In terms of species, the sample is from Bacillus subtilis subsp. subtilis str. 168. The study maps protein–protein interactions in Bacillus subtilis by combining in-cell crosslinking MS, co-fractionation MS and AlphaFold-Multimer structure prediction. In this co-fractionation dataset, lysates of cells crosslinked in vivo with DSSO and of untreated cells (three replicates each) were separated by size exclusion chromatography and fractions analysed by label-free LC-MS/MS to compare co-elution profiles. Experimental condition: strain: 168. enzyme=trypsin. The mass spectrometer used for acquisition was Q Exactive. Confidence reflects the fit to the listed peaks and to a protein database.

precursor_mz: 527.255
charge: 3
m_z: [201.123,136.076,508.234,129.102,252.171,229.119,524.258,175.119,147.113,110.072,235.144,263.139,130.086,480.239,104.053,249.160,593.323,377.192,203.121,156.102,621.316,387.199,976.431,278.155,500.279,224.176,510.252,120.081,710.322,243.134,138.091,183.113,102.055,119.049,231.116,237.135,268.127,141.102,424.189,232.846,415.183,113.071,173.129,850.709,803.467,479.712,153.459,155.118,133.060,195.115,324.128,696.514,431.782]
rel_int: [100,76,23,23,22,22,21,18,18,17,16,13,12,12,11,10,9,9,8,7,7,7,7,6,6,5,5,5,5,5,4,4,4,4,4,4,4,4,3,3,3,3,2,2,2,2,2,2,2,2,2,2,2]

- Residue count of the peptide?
  The peptide has 13 residues.

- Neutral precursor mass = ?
  Using (m/z − 1.00728) × 3, the mass is 1578.743 Da.

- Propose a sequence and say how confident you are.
  - DIVYIEHADHPDR: 99%

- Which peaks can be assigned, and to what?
  Imm-E	102.055
Imm-H	110.072
Imm-Y	136.076
y1	175.119
a2	201.123
b2	229.119
internal VY-CO	235.144
internal IE	243.134
internal VY	263.139
internal HAD	324.128
y3	387.199
y8-H2O^2	479.712
y4	524.258
y6	710.322
y8	976.431

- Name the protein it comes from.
  Isoleucine--tRNA ligase (ileS, Q45477), residues 725 to 737.

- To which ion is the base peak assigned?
  Peak at m/z 201.123, assigned a2: the first 2 residues (DI), charge 1+, minus CO.

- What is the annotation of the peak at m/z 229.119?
  The ion at m/z 229.119 is b2, corresponding to the first 2 residues (DI), charge 1+.